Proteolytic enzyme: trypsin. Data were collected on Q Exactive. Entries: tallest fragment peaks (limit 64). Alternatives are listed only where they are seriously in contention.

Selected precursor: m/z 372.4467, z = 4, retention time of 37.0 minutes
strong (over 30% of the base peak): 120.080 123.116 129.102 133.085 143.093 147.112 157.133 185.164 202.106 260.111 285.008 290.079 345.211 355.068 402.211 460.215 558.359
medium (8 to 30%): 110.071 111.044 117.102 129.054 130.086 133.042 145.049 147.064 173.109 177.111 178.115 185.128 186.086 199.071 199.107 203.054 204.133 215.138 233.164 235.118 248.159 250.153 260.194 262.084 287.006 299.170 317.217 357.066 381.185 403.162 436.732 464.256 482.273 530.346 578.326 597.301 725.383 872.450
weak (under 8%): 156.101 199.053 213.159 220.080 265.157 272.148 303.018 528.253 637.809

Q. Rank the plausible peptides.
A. LVC(+57.02)ELFKDHPTK
Estimated probability: 99%
Not ruled out: none

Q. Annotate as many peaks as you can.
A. 110.071 [H immonium], 120.080 [F immonium], 129.102 [y1-H2O], 130.086 [y1-NH3], 133.042 [C(cam) immonium], 147.112 [y1], 173.109 [y3 2+], 185.164 [a2], 213.159 [b2], 248.159 [y2], 345.211 [y3], 381.185 [internal KDH], 403.162 [internal C(+57.02)EL], 436.732 [y7 2+], 464.256 [y4-H2O], 482.273 [y4], 528.253 [internal FKDH], 597.301 [y5], 637.809 [y10 2+], 725.383 [y6], 872.450 [y7]

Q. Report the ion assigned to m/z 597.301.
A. m/z 597.301, ion y5, the last 5 residues (DHPTK), charge 1+.